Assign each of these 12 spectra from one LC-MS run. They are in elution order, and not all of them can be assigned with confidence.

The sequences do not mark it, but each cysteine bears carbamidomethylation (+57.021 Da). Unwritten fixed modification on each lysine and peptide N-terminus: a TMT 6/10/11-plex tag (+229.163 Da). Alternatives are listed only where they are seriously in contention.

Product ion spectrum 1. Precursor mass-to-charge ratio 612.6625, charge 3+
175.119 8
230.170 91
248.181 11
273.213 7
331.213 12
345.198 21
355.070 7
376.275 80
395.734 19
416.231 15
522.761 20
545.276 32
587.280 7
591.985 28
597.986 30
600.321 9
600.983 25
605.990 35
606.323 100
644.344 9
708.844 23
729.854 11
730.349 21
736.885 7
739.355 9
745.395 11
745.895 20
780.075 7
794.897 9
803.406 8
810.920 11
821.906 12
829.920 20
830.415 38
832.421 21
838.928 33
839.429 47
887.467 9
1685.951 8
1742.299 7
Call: DAEVERDEERK selected as M+2
Reliability: 0.99
Modified residues: only the fixed ones; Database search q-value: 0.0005; Source protein: Myosin-14 (MYH14, Q7Z406); Protein's organism: Homo sapiens; Observed mass: 1834.966 Da (M+2 peak)
Fragment assignments:
175.119 8 ?
230.170 91 tag ion
248.181 11 ?
273.213 7 ?
331.213 12 y3++
345.198 21 b1
355.070 7 ?
376.275 80 y1
395.734 19 y4++
416.231 15 b2
522.761 20 b7++
545.276 32 b3
587.280 7 b8++
591.985 28 ?
597.986 30 ?
600.321 9 ?
600.983 25 ?
605.990 35 p-H2O+++
606.323 100 p-NH3+++
644.344 9 b4
708.844 23 ?
729.854 11 b10++
730.349 21 b10++ isotope
736.885 7 y10-NH3++
739.355 9 ?
745.395 11 y10++
745.895 20 y10++ isotope
780.075 7 ?
794.897 9 ?
803.406 8 ?
810.920 11 ?
821.906 12 ?
829.920 20 ?
830.415 38 ?
832.421 21 ?
838.928 33 ?
839.429 47 ?
887.467 9 ?
1685.951 8 ?
1742.299 7 ?

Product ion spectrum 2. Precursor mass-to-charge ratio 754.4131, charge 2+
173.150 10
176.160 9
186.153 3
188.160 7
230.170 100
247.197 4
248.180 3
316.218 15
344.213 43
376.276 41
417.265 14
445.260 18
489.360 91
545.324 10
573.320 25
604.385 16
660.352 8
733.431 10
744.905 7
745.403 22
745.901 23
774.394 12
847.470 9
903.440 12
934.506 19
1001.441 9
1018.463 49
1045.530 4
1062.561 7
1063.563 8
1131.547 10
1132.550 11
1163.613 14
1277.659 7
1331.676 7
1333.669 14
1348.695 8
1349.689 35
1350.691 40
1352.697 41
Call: NTQSNEDLK selected as M+1
Reliability: 0.99
Modified residues: only the fixed ones; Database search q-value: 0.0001; Source protein: Golgin subfamily A member 2 (GOLGA2, Q08379); Protein's organism: Homo sapiens; Observed mass: 1506.812 Da (M+1 peak)
Fragment assignments:
173.150 10 ?
176.160 9 ?
186.153 3 ?
188.160 7 ?
230.170 100 tag ion
247.197 4 ?
248.180 3 ?
316.218 15 a1
344.213 43 b1
376.276 41 y1
417.265 14 a2
445.260 18 b2
489.360 91 y2
545.324 10 a3
573.320 25 b3
604.385 16 y3
660.352 8 b4
733.431 10 y4
744.905 7 p-H2O++
745.403 22 p-NH3++
745.901 23 p-NH3++ isotope
774.394 12 b5
847.470 9 y5
903.440 12 b6
934.506 19 y6
1001.441 9 b7-NH3
1018.463 49 b7
1045.530 4 y7-NH3
1062.561 7 y7
1063.563 8 y7 isotope
1131.547 10 b8
1132.550 11 b8 isotope
1163.613 14 y8
1277.659 7 ?
1331.676 7 ?
1333.669 14 ?
1348.695 8 ?
1349.689 35 ?
1350.691 40 ?
1352.697 41 ?

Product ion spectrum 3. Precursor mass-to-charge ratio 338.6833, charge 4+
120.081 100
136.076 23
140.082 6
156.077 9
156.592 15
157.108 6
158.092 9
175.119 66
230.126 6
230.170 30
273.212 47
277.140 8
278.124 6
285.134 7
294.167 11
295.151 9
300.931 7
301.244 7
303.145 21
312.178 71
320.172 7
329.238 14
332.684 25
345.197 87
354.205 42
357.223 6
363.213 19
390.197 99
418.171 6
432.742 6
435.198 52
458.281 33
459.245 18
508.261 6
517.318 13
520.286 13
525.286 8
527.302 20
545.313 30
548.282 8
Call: DYRDLFHR selected as M+1
Reliability: 0.99
Modified residues: only the fixed ones; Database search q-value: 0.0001; Source protein: Protein disulfide-isomerase TMX3 (TMX3, Q96JJ7); Protein's organism: Homo sapiens; Observed mass: 1350.704 Da (M+1 peak)
Fragment assignments:
120.081 100 Imm-F
136.076 23 Imm-Y
140.082 6 ?
156.077 9 ?
156.592 15 y2++
157.108 6 y1-H2O
158.092 9 y1-NH3
175.119 66 y1
230.126 6 y3++
230.170 30 tag ion
273.212 47 ?
277.140 8 ?
278.124 6 ?
285.134 7 internal-FH
294.167 11 y2-H2O
295.151 9 y2-NH3
300.931 7 ?
301.244 7 ?
303.145 21 ?
312.178 71 y2
320.172 7 internal-YR
329.238 14 ?
332.684 25 b3++
345.197 87 b1
354.205 42 ?
357.223 6 ?
363.213 19 ?
390.197 99 b4++
418.171 6 ?
432.742 6 ?
435.198 52 internal-YRD
458.281 33 ?
459.245 18 y3
508.261 6 b2
517.318 13 ?
520.286 13 ?
525.286 8 ?
527.302 20 ?
545.313 30 ?
548.282 8 internal-YRDL

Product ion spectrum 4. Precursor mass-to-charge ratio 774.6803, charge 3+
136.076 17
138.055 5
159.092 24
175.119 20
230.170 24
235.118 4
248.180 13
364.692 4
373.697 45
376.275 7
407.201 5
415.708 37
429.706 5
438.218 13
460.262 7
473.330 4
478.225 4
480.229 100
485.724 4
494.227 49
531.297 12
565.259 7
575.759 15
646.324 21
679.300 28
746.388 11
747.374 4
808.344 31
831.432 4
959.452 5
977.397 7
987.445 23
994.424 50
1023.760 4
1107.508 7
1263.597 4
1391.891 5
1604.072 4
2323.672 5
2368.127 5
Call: TEADM[Oxidation]EEYIWENSSSER selected as M+1
Reliability: 0.90
Modified residues: oxidation on M5; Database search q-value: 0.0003; Source protein: Small ribosomal subunit protein mS35 (MRPS35, P82673); Protein's organism: Homo sapiens; Observed mass: 2321.019 Da (M+1 peak)
Fragment assignments:
136.076 17 Imm-Y
138.055 5 ?
159.092 24 Imm-W
175.119 20 y1
230.170 24 tag ion
235.118 4 ?
248.180 13 ?
364.692 4 ?
373.697 45 ?
376.275 7 ?
407.201 5 ?
415.708 37 ?
429.706 5 ?
438.218 13 ?
460.262 7 b2
473.330 4 ?
478.225 4 y4
480.229 100 ?
485.724 4 ?
494.227 49 ?
531.297 12 b3
565.259 7 y5
575.759 15 ?
646.324 21 b4
679.300 28 y6
746.388 11 ?
747.374 4 ?
808.344 31 y7
831.432 4 ?
959.452 5 ?
977.397 7 y8-NH3
987.445 23 b7-CH4SO
994.424 50 y8
1023.760 4 ?
1107.508 7 y9
1263.597 4 b9-CH4SO
1391.891 5 ?
1604.072 4 ?
2323.672 5 ?
2368.127 5 ?

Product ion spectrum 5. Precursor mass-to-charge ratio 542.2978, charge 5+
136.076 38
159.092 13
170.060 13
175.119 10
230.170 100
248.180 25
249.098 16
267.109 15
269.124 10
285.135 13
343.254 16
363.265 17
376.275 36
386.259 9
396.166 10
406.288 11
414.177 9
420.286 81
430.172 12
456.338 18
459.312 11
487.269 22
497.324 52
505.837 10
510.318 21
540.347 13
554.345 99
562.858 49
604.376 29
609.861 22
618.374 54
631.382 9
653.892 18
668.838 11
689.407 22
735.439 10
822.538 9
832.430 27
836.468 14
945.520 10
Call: ILLRNPGNQAAYEHFETM[Oxidation]K selected as M+1
Reliability: 0.98
Modified residues: oxidation on M18; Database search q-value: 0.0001; Source protein: Vinculin (VCL, P18206); Protein's organism: Homo sapiens; Observed mass: 2706.453 Da (M+1 peak)
Fragment assignments:
136.076 38 Imm-Y
159.092 13 ?
170.060 13 ?
175.119 10 ?
230.170 100 tag ion
248.180 25 ?
249.098 16 internal-EH-H2O
267.109 15 internal-EH
269.124 10 internal-NPG
285.135 13 internal-HF
343.254 16 b1
363.265 17 b4++
376.275 36 y1
386.259 9 ?
396.166 10 internal-EHF-H2O
406.288 11 ?
414.177 9 internal-EHF
420.286 81 b5++
430.172 12 internal-YEH
456.338 18 b2
459.312 11 y2-CH4SO
487.269 22 ?
497.324 52 b7++
505.837 10 ?
510.318 21 ?
540.347 13 ?
554.345 99 b8++
562.858 49 ?
604.376 29 ?
609.861 22 b9-NH3++
618.374 54 b9++
631.382 9 ?
653.892 18 b10++
668.838 11 ?
689.407 22 b11++
735.439 10 ?
822.538 9 b5-NH3
832.430 27 ?
836.468 14 y5-CH4SO
945.520 10 ?

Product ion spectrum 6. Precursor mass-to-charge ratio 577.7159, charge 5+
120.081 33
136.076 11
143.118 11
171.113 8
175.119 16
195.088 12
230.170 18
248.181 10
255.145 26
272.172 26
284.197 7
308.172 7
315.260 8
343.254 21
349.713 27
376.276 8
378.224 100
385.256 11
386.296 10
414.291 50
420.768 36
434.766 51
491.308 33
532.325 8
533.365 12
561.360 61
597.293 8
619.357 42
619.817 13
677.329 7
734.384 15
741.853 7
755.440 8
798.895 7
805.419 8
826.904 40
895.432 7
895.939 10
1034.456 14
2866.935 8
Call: LAFHGILLHGLEDRNYADSFLPR selected as M+1
Reliability: 0.99
Modified residues: only the fixed ones; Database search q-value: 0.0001; Source protein: Selenocysteine-specific elongation factor (EEFSEC, P57772); Protein's organism: Homo sapiens; Observed mass: 2883.543 Da (M+1 peak)
Fragment assignments:
120.081 33 Imm-F
136.076 11 Imm-Y
143.118 11 internal-GI-CO
171.113 8 internal-GI
175.119 16 y1
195.088 12 internal-HG
230.170 18 tag ion
248.181 10 ?
255.145 26 y2-NH3
272.172 26 y2
284.197 7 internal-GIL
308.172 7 internal-HGI
315.260 8 a1
343.254 21 b1
349.713 27 b4++
376.276 8 ?
378.224 100 b5++
385.256 11 y3
386.296 10 a2
414.291 50 b2
420.768 36 ?
434.766 51 b6++
491.308 33 b7++
532.325 8 y4
533.365 12 a3
561.360 61 b3
597.293 8 y15+++
619.357 42 y5
619.817 13 y10++
677.329 7 y11++
734.384 15 y6
741.853 7 y12++
755.440 8 b5
798.895 7 ?
805.419 8 y7
826.904 40 y14++
895.432 7 y15++
895.939 10 y15++ isotope
1034.456 14 ?
2866.935 8 ?

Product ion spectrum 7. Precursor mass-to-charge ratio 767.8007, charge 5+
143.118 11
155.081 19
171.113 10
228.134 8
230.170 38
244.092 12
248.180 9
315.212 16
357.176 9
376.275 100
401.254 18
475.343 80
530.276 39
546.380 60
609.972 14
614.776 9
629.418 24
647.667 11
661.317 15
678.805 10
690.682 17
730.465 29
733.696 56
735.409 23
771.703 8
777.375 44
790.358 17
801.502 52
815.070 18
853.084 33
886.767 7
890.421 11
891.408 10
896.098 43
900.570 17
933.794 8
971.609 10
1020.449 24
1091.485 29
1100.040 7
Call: GQDMETEAHQNKLEEMINELAVAM[Oxidation]TAVK selected as M+1
Reliability: 0.75
Other contenders: GQDMETEAHQNKLEEM[Oxidation]INELAVAMTAVK selected as M+1 - 0.25
Localization is not certain.
Source protein: Transmembrane emp24 domain-containing protein 2 (TMED2, Q15363); Protein's organism: Homo sapiens; Observed mass: 3833.967 Da (M+1 peak)
Fragment assignments, taking the likeliest candidate:
143.118 11 internal-AV-CO
155.081 19 ?
171.113 10 internal-AV
228.134 8 internal-IN
230.170 38 tag ion
244.092 12 internal-QD
248.180 9 ?
315.212 16 y4-H2O++
357.176 9 internal-INE
376.275 100 y1
401.254 18 ?
475.343 80 y2
530.276 39 b3
546.380 60 y3
609.972 14 b12+++
614.776 9 b9++
629.418 24 y4-H2O
647.667 11 b13+++
661.317 15 b4
678.805 10 b10++
690.682 17 b14+++
730.465 29 y5-CH4SO
733.696 56 b15+++
735.409 23 ?
771.703 8 ?
777.375 44 b16+++
790.358 17 b5
801.502 52 y6-CH4SO
815.070 18 b17+++
853.084 33 b18+++
886.767 7 ?
890.421 11 ?
891.408 10 b6
896.098 43 b19+++
900.570 17 y7-CH4SO
933.794 8 b20+++
971.609 10 y8-CH4SO
1020.449 24 b7
1091.485 29 b8
1100.040 7 b15++

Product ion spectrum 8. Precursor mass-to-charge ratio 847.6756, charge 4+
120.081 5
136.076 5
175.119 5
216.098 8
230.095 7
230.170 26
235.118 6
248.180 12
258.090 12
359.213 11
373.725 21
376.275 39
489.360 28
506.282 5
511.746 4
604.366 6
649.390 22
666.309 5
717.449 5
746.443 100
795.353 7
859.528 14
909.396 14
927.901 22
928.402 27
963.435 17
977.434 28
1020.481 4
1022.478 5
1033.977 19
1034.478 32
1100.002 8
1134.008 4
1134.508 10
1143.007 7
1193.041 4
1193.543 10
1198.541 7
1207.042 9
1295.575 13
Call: EFCENLSADCRENVIMSQILPCIK selected as M+3
Reliability: 0.95
Modified residues: only the fixed ones; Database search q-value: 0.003; Source protein: Serine/threonine-protein phosphatase 2A 65 kDa regulatory subunit A alpha isoform (PPP2R1A, P30153); Protein's organism: Homo sapiens; Observed mass: 3386.673 Da (M+3 peak)
Fragment assignments:
120.081 5 Imm-F
136.076 5 ?
175.119 5 ?
216.098 8 internal-SQ
230.095 7 internal-PC-CO
230.170 26 tag ion
235.118 6 ?
248.180 12 ?
258.090 12 internal-PC
359.213 11 b1
373.725 21 y4++
376.275 39 y1
489.360 28 y2
506.282 5 b2
511.746 4 ?
604.366 6 ?
649.390 22 y3
666.309 5 b3
717.449 5 ?
746.443 100 y4
795.353 7 b4
859.528 14 y5
909.396 14 b5
927.901 22 b13++
928.402 27 b13++ isotope
963.435 17 ?
977.434 28 b14++
1020.481 4 ?
1022.478 5 b6
1033.977 19 b15++
1034.478 32 b15++ isotope
1100.002 8 ?
1134.008 4 b17-H2O++
1134.508 10 b17-NH3++
1143.007 7 b17++
1193.041 4 ?
1193.543 10 ?
1198.541 7 ?
1207.042 9 b18++
1295.575 13 b9

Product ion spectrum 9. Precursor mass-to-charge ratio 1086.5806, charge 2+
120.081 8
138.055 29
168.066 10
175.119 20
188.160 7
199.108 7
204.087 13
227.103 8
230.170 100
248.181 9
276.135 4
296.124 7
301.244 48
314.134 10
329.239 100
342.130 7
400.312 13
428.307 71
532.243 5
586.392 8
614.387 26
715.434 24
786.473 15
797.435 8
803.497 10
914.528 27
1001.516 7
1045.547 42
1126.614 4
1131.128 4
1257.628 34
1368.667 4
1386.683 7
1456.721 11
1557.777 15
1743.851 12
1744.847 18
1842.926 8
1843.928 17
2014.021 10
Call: VVWTAQPDTFAYFQLR selected as M+1
Reliability: 0.99
Modified residues: only the fixed ones; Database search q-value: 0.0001; Source protein: Tenascin-X (TNXB, P22105); Protein's organism: Homo sapiens; Observed mass: 2171.147 Da (M+1 peak)
Fragment assignments:
120.081 8 Imm-F
138.055 29 ?
168.066 10 ?
175.119 20 y1
188.160 7 ?
199.108 7 ?
204.087 13 ?
227.103 8 ?
230.170 100 tag ion
248.181 9 ?
276.135 4 internal-FQ
296.124 7 internal-PDT-H2O
301.244 48 a1
314.134 10 internal-PDT
329.239 100 b1
342.130 7 ?
400.312 13 a2
428.307 71 b2
532.243 5 internal-PDTFA
586.392 8 a3
614.387 26 b3
715.434 24 b4
786.473 15 b5
797.435 8 y6
803.497 10 ?
914.528 27 b6
1001.516 7 ?
1045.547 42 y8
1126.614 4 b8
1131.128 4 ?
1257.628 34 y10
1368.667 4 y11-NH3
1386.683 7 ?
1456.721 11 y12
1557.777 15 y13
1743.851 12 y14
1744.847 18 y14 isotope
1842.926 8 y15
1843.928 17 y15 isotope
2014.021 10 ?

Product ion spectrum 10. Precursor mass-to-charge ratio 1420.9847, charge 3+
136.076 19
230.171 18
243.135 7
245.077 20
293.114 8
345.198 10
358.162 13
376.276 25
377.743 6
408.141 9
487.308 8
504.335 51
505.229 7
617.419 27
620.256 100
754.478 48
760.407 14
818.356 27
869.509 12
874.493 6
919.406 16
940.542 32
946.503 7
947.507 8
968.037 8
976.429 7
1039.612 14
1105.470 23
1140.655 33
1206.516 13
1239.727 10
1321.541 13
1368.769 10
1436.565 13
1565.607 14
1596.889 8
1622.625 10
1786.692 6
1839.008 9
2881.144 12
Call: DCDPTTGETDDEGYEDEYVLEDLEVTVADHIQK selected as M+2
Reliability: 0.99
Modified residues: only the fixed ones; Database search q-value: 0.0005; Source protein: Coatomer subunit gamma-1 (COPG1, Q9Y678); Protein's organism: Homo sapiens; Observed mass: 4259.932 Da (M+2 peak)
Fragment assignments:
136.076 19 Imm-Y
230.171 18 tag ion
243.135 7 internal-LE
245.077 20 internal-DE
293.114 8 internal-YE
345.198 10 b1
358.162 13 internal-LED
376.276 25 y1
377.743 6 y4++
408.141 9 internal-YED
487.308 8 y2-NH3
504.335 51 y2
505.229 7 b2
617.419 27 y3
620.256 100 b3
754.478 48 y4
760.407 14 ?
818.356 27 b5
869.509 12 y5
874.493 6 ?
919.406 16 b6
940.542 32 y6
946.503 7 ?
947.507 8 ?
968.037 8 ?
976.429 7 b7
1039.612 14 y7
1105.470 23 b8
1140.655 33 y8
1206.516 13 b9
1239.727 10 y9
1321.541 13 b10
1368.769 10 y10
1436.565 13 b11
1565.607 14 b12
1596.889 8 y12
1622.625 10 b13
1786.692 6 ?
1839.008 9 y14
2881.144 12 ?

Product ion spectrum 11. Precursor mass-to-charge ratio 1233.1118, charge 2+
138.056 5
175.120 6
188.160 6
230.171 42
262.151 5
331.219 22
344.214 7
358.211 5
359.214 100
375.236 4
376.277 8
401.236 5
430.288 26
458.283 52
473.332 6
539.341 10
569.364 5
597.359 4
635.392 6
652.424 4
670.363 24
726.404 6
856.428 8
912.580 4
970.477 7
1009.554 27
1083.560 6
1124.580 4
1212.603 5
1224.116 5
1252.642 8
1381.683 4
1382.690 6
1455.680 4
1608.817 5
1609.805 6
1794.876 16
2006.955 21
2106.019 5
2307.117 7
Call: EVPDGENLEQDLCTFLISR selected as M+1
Reliability: 0.99
Modified residues: only the fixed ones; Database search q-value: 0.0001; Source protein: Phosphatidylinositol 3-kinase catalytic subunit type 3 (PIK3C3, Q8NEB9); Protein's organism: Homo sapiens; Observed mass: 2464.209 Da (M+1 peak)
Fragment assignments:
138.056 5 ?
175.120 6 y1
188.160 6 ?
230.171 42 tag ion
262.151 5 y2
331.219 22 a1
344.214 7 ?
358.211 5 y3-NH3
359.214 100 b1
375.236 4 y3
376.277 8 ?
401.236 5 ?
430.288 26 a2
458.283 52 b2
473.332 6 ?
539.341 10 ?
569.364 5 ?
597.359 4 ?
635.392 6 y5
652.424 4 ?
670.363 24 b4
726.404 6 ?
856.428 8 b6
912.580 4 ?
970.477 7 b7
1009.554 27 y8
1083.560 6 b8
1124.580 4 y9
1212.603 5 b9
1224.116 5 p-NH3++
1252.642 8 y10
1381.683 4 y11
1382.690 6 y11 isotope
1455.680 4 b11
1608.817 5 y13
1609.805 6 ?
1794.876 16 y15
2006.955 21 y17
2106.019 5 y18
2307.117 7 ?

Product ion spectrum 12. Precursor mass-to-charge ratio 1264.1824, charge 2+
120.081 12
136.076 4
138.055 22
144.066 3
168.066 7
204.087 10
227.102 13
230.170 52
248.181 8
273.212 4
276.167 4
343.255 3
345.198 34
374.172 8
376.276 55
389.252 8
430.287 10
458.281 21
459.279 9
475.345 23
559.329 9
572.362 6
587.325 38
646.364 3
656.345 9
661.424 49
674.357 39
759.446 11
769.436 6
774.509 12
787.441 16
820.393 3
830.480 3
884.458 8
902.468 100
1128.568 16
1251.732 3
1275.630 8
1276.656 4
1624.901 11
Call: DLESIDPEFYNSLIWVK selected as M+1
Reliability: 0.99
Modified residues: only the fixed ones; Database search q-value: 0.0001; Source protein: E3 ubiquitin-protein ligase Itchy homolog (ITCH, Q96J02); Protein's organism: Homo sapiens; Observed mass: 2526.350 Da (M+1 peak)
Fragment assignments:
120.081 12 Imm-F
136.076 4 Imm-Y
138.055 22 ?
144.066 3 ?
168.066 7 ?
204.087 10 ?
227.102 13 internal-PE
230.170 52 tag ion
248.181 8 ?
273.212 4 ?
276.167 4 ?
343.255 3 ?
345.198 34 b1
374.172 8 internal-PEF
376.276 55 y1
389.252 8 ?
430.287 10 a2
458.281 21 b2
459.279 9 ?
475.345 23 y2
559.329 9 a3
572.362 6 ?
587.325 38 b3
646.364 3 a4
656.345 9 b4-H2O
661.424 49 y3
674.357 39 b4
759.446 11 a5
769.436 6 b5-H2O
774.509 12 y4
787.441 16 b5
820.393 3 ?
830.480 3 ?
884.458 8 b6-H2O
902.468 100 b6
1128.568 16 b8
1251.732 3 y8
1275.630 8 b9
1276.656 4 ?
1624.901 11 y11

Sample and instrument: The sample comes from Homo sapiens. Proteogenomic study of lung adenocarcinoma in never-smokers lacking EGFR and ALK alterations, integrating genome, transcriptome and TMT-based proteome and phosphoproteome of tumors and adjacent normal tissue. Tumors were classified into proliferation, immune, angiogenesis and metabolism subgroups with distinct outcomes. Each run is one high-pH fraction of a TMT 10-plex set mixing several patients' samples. Conditions of this sample: material: lung tissue; clinical group: never-smoker lung adenocarcinoma without EGFR or ALK alteration; extract: tryptic peptides, high-pH reversed-phase fraction, global proteome; fraction: 22. For digestion, trypsin was used. Run on Q Exactive, fragmented with HCD.